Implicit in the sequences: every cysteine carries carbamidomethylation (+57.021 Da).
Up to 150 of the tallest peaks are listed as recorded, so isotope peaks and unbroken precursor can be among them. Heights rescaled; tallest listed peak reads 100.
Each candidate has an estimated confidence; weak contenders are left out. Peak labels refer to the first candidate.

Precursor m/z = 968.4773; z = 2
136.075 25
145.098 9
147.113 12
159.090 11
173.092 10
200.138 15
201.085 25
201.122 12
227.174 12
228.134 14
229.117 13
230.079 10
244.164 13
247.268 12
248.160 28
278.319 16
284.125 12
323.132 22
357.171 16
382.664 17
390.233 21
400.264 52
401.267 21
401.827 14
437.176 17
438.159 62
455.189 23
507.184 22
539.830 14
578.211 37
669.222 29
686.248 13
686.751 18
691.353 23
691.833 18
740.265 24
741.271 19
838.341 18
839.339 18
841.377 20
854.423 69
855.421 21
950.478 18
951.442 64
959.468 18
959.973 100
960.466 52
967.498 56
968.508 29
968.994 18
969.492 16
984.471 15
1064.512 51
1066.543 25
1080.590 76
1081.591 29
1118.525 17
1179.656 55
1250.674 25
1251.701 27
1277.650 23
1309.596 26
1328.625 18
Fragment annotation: y1 147.113, y2 248.160, y4 390.233, y7 691.353, y8 854.423, y10 1080.590, y11 1179.656, b4 455.189, b6 686.248, y9-NH3 950.478, b3-NH3 323.132, b4-H2O 437.176, b4-NH3 438.159, b6-NH3 669.222, b7-NH3 740.265, b8-H2O 838.341, b9-H2O 951.442, b10-H2O 1064.512, b12-H2O 1328.625, p-H2O²⁺ 959.468, internal TA-CO 145.098, internal TA 173.092, internal AE 201.085, internal IL 227.174, imm. Y 136.075, b7-NH3 M+1 741.271, b8-H2O M+1 839.339, y8 M+1 855.421, y10 M+1 1081.591
Suggested sequence: QPNDCAAVILYTAEAATK (prob. 99%)
Modifications: only the fixed ones | Chemical formula: C83H134N22O29S | Calculated mass: 1934.9408 Da | Intensity explained: 51% | Backbone bonds with an ion: 9 of 17 | Neutral mass: 1934.940 Da | Stretches of unproven order: Q1-D4, C5-A6, T12-E14

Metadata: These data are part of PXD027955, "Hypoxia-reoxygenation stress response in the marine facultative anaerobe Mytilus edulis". Origin (species): Mytilus edulis. Conditions of this sample: material: digestive gland mitochondria; extract: phosphoprotein enrichment; treatment: normoxic control. The digesting enzyme was trypsin. The mass spectrometer was Q Exactive.